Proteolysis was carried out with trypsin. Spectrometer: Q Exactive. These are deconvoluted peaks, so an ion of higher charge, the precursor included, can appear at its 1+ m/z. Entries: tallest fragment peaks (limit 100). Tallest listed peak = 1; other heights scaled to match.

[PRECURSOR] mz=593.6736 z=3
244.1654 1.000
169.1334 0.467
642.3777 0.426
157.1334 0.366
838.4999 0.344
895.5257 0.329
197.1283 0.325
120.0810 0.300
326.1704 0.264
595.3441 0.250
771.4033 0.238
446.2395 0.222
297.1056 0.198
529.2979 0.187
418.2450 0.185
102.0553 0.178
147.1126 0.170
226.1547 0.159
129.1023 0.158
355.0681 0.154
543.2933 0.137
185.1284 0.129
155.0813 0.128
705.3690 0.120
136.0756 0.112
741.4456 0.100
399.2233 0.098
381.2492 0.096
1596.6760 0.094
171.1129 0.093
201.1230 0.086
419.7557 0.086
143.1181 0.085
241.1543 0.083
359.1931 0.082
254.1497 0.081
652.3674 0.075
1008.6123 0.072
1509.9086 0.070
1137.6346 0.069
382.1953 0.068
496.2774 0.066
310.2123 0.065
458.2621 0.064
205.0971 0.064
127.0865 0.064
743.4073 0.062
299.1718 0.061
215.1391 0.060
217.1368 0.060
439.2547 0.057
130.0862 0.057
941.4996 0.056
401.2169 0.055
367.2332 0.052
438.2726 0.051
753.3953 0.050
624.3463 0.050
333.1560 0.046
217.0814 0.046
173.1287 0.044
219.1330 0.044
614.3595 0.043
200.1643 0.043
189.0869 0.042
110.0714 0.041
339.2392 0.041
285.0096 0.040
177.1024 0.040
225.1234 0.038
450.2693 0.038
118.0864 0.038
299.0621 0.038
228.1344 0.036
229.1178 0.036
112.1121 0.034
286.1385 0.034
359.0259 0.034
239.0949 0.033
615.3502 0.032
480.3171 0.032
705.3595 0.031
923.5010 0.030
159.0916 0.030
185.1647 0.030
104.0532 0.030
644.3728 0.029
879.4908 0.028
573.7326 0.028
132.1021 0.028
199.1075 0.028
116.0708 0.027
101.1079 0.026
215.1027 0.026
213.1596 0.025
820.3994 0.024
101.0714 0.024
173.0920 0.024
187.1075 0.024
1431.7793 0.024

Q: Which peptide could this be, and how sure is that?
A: FGLGAPVELGPVLAVDPK [0.99]

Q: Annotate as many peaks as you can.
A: 244.17: y2, 169.13: int(PV-CO), 642.38: y6, 157.13: int(LA-CO), 838.50: y8, 895.53: y9, 197.13: int(PV), 120.08: immonium F, 326.17: int(PVE), 595.34: int(PVLAVD), 771.40: b8, 446.24: b5, 529.30: y5, 418.25: a5, 102.06: immonium E, 147.11: y1, 226.15: y2-H2O, 129.10: y1-H2O, 543.29: b6, 185.13: int(LA), 155.08: int(GP), 741.45: y7, 399.22: int(VELG), 381.25: int(PVLA), 171.11: int(GL), 201.12: int(VE-CO), 419.76: y8++, 143.12: int(GL-CO), 359.19: y3, 254.15: int(GPV), 1008.61: y10, 1137.63: b12, 496.28: int(PVELG), 310.21: int(PVL), 458.26: y4, 205.10: b2, 127.09: int(GP-CO), 743.41: a8, 299.17: int(GLGA), 439.25: y9-H2O++, 130.09: y1-NH3, 941.50: b10, 367.23: int(LGPV), 753.40: b8-H2O, 624.35: b7-H2O, 177.10: a2, 228.13: int(GLG), 229.12: int(VE), 286.14: int(AVD), 480.32: int(PVLAV), 923.50: b10-H2O, 185.16: int(VL-CO), 101.11: immonium K, 215.10: int(VD), 213.16: int(VL), 187.11: int(VD-CO)

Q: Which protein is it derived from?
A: Titin isoform X1 (ttn.1, A0AC58GHJ4), residues 9554 to 9571.

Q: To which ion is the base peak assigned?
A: Assignment for m/z 244.1654: y2, i.e. the last 2 residues (PK), charge 1+.